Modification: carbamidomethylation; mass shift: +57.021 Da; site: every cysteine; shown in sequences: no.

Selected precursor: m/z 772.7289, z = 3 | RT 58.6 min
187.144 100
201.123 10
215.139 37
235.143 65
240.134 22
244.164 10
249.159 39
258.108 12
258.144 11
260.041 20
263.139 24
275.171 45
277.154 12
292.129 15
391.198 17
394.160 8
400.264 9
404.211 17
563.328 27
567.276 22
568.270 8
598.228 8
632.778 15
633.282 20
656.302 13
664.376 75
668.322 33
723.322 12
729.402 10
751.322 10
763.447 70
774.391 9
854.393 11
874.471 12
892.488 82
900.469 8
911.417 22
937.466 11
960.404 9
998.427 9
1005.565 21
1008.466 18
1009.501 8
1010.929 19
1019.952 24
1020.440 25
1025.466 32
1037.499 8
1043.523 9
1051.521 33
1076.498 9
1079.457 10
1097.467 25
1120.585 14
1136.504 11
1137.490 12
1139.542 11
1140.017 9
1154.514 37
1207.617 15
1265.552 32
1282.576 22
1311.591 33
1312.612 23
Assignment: TINSTKEYATSDIEVTYRPK (99%)
Chemical formula: C101H162N26O36; Error: +0.2 ppm; Intensity explained: 43%; From protein: Member of the processed secretome (BATR1942_16815, A0ABM5M2I9); Precursor neutral mass: 2315.165 Da
Labelled peaks: 187.144 (a2), 201.123 (internal-VT), 215.139 (b2), 240.134 (internal-KE-H2O), 244.164 (y2), 258.144 (internal-KE), 400.264 (y3), 563.328 (y4), 656.302 (b12 2+), 664.376 (y5), 763.447 (y6), 774.391 (b7), 874.471 (y7-H2O), 892.488 (y7), 900.469 (y15 2+), 937.466 (b8), 1005.565 (y8), 1051.521 (y18 2+), 1120.585 (y9), 1207.617 (y10), 1311.591 (b12)
Another precursor seems to contribute: VYQENGWTYEKQ (2+, m/z 772.85): 263.139 (b2), 275.171 (y2), 391.198 (b3), 404.211 (y3), 567.276 (y4), 668.322 (y5), 911.417 (y7), 1025.466 (y8), 1154.514 (y9)

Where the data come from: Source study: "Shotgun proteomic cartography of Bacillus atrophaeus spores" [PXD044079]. The biological material was derived from Bacillus atrophaeus ATCC 9372. Sample details: strain: ATCC 9372; material: spores; extract: SDS-PAGE single band, trypsin digest. The proteins had been digested by trypsin. MS/MS acquired on Q Exactive HF.